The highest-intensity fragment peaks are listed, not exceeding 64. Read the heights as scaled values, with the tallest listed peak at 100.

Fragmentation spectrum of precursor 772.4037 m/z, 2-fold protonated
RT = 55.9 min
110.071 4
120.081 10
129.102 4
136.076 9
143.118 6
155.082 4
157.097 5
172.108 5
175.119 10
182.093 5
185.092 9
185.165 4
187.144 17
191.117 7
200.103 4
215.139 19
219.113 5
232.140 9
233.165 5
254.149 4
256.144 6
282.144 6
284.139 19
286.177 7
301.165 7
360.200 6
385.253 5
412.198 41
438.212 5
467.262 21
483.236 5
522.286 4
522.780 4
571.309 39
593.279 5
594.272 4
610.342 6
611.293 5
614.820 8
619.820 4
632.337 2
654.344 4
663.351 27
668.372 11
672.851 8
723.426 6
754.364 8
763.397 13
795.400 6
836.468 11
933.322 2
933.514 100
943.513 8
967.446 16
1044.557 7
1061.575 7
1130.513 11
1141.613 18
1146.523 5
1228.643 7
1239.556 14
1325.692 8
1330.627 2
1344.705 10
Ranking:
1) QAPWQPPAPGEPLR	99%
Chemical formula: C71H106N20O19; Monoisotopic mass: 1542.7943 Da; Precursor error: -0.9 ppm; Explained intensity: 47%; Observed mass: 1542.793 Da
Explained peaks: 155.082 internal PG | 172.108 a2+ | 175.119 y1+ | 182.093 b2-H2O+ | 200.103 b2+ | 256.144 internal PW-CO | 284.139 internal PW | 385.253 y3+ | 412.198 internal PWQ | 467.262 y9++ | 483.236 b4+ | 522.286 y10-H2O++ | 522.780 y10-NH3++ | 593.279 b5-H2O+ | 594.272 b5-NH3+ | 611.293 b5+ | 668.372 y6+ | 672.851 y12++ | 763.397 prec-H2O++ | 836.468 y8+ | 933.514 y9+ | 1044.557 y10-NH3+ | 1061.575 y10+ | 1344.705 y12+

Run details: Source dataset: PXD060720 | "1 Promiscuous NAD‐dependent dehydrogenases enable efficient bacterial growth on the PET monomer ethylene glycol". Species of origin: Paracoccus denitrificans SD1. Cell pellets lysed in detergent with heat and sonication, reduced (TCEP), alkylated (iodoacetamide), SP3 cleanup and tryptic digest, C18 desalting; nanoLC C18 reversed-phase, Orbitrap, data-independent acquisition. Sample conditions: material: cells. Enzyme used for proteolysis: trypsin. Mass spectrometer: Orbitrap Exploris 480. Fragmentation method: HCD.